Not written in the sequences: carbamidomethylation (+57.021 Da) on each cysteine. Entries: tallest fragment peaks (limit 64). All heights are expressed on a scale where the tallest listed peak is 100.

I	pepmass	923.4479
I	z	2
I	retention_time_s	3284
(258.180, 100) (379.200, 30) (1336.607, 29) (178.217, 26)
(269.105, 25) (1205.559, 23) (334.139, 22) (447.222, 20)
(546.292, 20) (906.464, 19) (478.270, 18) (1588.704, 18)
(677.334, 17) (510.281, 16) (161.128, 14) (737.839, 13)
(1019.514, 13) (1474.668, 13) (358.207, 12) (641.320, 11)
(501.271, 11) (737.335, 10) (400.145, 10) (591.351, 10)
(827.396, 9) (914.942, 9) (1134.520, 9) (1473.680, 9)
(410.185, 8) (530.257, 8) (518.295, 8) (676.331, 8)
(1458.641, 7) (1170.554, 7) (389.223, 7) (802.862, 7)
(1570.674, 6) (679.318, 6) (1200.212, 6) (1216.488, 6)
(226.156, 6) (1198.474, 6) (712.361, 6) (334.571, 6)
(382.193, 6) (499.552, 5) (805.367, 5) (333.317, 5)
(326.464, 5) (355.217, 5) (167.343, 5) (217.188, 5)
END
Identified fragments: no assignments
Top candidate: no reliable match

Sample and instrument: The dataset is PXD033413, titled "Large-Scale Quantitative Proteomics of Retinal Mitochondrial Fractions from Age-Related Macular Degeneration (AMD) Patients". Sample origin: Homo sapiens. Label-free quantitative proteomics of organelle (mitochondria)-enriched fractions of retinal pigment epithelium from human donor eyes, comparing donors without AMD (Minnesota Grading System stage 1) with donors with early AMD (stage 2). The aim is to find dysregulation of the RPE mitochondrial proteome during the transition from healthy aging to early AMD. Sample details: material: retinal pigment epithelium, organelle-enriched fraction; clinical group: early AMD (Minnesota Grading System stage 2). Proteins were subjected to digestion with trypsin. For these measurements the instrument was Orbitrap Fusion Lumos.